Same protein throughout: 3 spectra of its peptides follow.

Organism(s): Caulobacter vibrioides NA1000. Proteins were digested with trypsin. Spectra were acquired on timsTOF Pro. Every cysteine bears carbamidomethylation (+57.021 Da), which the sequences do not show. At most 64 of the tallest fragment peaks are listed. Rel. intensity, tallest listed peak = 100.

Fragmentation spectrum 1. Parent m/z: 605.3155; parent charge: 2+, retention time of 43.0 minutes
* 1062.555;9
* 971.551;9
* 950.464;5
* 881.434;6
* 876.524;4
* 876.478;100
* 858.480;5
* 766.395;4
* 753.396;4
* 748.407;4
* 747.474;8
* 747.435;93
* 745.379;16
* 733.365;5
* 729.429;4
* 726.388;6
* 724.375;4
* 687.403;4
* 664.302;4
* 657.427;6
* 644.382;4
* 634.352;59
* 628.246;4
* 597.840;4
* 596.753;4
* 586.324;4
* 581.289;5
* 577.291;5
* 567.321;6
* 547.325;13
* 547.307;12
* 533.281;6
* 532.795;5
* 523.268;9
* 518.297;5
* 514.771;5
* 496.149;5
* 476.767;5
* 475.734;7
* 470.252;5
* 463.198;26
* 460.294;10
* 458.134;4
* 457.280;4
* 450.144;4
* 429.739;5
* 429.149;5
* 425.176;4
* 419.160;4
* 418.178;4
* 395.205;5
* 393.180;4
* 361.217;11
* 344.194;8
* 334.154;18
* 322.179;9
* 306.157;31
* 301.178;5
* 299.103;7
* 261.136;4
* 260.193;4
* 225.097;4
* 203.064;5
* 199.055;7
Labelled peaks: {"306.157": "a2", "334.154": "b2", "344.194": "y3-NH3", "361.217": "y3", "429.739": "y8-H2O^2+", "463.198": "b3", "523.268": "y9-NH3^2+", "547.325": "y5", "634.352": "y6", "729.429": "y7-H2O", "747.435": "y7", "876.478": "y8", "1062.555": "y9"}
Rank 1: FWELSSVVSR
Certainty: 0.99

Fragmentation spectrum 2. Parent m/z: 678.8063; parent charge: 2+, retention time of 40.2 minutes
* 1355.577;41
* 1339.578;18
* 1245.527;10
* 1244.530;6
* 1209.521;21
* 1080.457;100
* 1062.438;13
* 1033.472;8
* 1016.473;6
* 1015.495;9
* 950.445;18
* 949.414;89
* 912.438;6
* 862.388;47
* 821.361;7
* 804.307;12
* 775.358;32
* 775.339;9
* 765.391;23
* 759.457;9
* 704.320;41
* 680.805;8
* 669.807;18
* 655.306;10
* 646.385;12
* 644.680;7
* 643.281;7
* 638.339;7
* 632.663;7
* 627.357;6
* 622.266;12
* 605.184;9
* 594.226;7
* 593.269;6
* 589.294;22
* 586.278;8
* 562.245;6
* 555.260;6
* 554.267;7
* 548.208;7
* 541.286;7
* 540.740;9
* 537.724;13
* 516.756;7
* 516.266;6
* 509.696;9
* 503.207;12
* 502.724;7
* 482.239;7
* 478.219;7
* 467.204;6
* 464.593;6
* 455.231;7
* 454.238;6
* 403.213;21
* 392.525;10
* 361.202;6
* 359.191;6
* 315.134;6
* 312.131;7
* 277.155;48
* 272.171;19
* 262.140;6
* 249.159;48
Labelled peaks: {"249.159": "a2", "272.171": "y2", "277.155": "b2", "403.213": "y3", "540.740": "y9^2+", "589.294": "y4", "622.266": "y10^2+", "669.807": "prec-H2O^2+", "704.320": "y5", "775.358": "y6", "862.388": "y7", "949.414": "y8", "1062.438": "y9-H2O", "1080.457": "y9"}
Rank 1: LYMSSADWMPR
Certainty: 0.99

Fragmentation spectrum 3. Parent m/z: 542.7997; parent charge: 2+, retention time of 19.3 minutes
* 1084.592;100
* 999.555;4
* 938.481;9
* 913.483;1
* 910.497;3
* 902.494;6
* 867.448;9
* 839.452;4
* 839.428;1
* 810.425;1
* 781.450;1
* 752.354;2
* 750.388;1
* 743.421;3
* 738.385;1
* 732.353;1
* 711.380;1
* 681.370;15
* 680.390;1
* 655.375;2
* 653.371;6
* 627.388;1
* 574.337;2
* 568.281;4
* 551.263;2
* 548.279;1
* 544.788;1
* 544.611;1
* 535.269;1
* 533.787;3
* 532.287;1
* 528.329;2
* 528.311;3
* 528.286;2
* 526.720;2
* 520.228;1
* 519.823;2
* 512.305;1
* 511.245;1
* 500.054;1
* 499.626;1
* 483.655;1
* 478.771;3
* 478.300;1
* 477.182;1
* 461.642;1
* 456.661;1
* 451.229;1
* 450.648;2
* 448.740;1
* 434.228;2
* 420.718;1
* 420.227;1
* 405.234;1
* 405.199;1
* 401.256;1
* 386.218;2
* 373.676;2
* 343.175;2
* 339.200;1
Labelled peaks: {"343.175": "b3", "386.218": "y3-H2O", "434.228": "b8^2+", "551.263": "b6-NH3", "568.281": "b6", "574.337": "y5", "653.371": "a7", "681.370": "b7", "839.452": "a8", "867.448": "b8", "910.497": "a9", "938.481": "b9", "1084.592": "prec"}
Rank 1: EGRPAGIWAK
Certainty: 0.99

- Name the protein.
  Polyphosphate kinase (ppk1, A0A0H3C7E3).

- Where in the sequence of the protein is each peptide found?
  FWELSSVVSR (210-219), EGRPAGIWAK (552-561), LYMSSADWMPR (636-646).

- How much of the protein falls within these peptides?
  Residue count: 31 covered of 738 total (4%).